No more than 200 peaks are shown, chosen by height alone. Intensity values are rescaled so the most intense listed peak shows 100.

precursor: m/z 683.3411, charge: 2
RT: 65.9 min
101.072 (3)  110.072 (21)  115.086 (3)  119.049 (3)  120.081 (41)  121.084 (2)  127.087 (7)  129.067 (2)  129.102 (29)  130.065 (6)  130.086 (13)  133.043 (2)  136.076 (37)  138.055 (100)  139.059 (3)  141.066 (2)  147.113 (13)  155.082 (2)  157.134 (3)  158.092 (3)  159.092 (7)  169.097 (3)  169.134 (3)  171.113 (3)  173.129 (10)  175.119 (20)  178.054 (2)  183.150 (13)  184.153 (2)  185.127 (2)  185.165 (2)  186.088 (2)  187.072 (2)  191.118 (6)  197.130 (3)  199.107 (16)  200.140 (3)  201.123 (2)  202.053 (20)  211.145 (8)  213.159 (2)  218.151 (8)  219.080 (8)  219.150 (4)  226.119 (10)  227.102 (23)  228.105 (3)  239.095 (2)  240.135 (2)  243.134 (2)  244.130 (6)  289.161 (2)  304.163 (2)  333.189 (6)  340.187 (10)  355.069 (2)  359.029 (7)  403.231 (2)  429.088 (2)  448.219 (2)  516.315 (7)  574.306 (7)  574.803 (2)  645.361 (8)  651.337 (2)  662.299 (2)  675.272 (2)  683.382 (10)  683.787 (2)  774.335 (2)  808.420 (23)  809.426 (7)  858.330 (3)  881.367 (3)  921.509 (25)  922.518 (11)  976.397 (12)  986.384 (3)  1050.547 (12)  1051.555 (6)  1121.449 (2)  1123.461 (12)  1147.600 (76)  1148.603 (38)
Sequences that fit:
* AM[+15.9949]PELYELVER (confident)
Bonds covered: 9 of 10
Precursor neutral mass: 1364.668 Da
Residues whose order the peaks leave open: A1-M2
Fragment matches:
| m/z | ion |
|---|---|
| 175.119 | y_1 |
| 304.163 | y_2 |
| 403.231 | y_3 |
| 516.315 | y_4 |
| 645.361 | y_5 |
| 808.420 | y_6 |
| 921.509 | y_7 |
| 1050.547 | y_8 |
| 1147.600 | y_9 |
| 574.306 | y_9^2+ |
| 219.080 | b_2 |
| 158.092 | y_1-NH3 |
| 155.082 | b_2-CH4SO |
| 651.337 | parent-CH4SO^2+ |
| 340.187 | PEL internal |
| 136.076 | imm(Y) |
| 574.803 | y_9^2+ isotope |
| 809.426 | y_6 isotope |
| 922.518 | y_7 isotope |
| 1051.555 | y_8 isotope |
| 1148.603 | y_9 isotope |

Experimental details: In terms of species, the sample is from Dreissena polymorpha. The protease used was trypsin. MS/MS acquired on Q Exactive HF.